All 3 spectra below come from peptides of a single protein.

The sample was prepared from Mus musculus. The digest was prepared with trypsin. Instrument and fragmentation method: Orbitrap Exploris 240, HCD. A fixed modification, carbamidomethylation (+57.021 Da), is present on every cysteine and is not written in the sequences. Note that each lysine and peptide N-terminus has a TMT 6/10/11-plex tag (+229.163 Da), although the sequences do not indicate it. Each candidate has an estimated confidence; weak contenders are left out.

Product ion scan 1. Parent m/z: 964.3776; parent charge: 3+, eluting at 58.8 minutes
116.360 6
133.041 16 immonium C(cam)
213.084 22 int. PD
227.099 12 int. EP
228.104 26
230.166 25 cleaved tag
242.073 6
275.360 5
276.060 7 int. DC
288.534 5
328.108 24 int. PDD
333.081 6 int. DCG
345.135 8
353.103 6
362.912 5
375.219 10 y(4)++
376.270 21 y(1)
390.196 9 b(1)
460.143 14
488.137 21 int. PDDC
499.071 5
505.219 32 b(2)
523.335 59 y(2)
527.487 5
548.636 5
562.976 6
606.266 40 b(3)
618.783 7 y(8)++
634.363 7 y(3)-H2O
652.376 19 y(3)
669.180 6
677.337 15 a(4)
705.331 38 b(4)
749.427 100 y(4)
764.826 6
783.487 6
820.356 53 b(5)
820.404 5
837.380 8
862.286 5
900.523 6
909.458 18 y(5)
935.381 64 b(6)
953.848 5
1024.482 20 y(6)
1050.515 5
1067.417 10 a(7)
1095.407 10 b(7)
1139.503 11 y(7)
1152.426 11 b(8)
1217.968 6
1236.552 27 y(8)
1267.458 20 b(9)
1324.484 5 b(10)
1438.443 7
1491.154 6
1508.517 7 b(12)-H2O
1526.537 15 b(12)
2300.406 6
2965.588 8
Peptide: CDTVDDCGDGSDEPDDCPEFK [very high, 99%]

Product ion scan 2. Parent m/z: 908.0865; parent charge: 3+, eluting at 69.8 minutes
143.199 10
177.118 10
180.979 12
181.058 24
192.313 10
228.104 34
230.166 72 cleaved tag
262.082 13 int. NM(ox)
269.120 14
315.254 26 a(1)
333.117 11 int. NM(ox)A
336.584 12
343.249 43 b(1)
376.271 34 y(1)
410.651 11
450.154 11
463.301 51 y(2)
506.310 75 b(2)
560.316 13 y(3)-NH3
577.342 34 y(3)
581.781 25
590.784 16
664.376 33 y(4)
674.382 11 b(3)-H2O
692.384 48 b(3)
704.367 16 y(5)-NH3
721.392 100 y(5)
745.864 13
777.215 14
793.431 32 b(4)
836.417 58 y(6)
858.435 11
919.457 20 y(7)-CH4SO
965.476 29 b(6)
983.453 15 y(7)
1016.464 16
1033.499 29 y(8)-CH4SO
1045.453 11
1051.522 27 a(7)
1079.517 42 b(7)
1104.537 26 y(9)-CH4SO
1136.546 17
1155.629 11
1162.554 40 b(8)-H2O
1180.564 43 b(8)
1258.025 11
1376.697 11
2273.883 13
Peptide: LYWTDGNTINM(ox)ANM(ox)DGSNSK [very high, 99%]

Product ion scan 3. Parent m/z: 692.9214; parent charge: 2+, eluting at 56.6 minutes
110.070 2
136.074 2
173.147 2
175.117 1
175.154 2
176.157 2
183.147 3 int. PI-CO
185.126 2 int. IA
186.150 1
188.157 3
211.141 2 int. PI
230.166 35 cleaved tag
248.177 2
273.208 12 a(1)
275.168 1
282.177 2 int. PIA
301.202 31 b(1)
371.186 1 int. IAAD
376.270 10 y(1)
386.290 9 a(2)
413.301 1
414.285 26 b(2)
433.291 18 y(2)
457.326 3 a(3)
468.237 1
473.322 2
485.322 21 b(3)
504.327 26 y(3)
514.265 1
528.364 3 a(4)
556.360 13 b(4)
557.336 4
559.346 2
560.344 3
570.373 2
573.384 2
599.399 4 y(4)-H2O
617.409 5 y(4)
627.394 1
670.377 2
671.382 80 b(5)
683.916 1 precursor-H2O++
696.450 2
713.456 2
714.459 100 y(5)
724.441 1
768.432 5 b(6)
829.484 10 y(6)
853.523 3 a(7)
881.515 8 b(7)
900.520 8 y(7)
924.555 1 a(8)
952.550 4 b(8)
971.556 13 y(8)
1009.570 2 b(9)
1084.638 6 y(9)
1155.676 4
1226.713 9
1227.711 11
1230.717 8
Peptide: AIAADPIAGK [very high, 99%]

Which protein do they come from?
Low-density lipoprotein receptor-related protein 1B (Lrp1b, Q9JI18).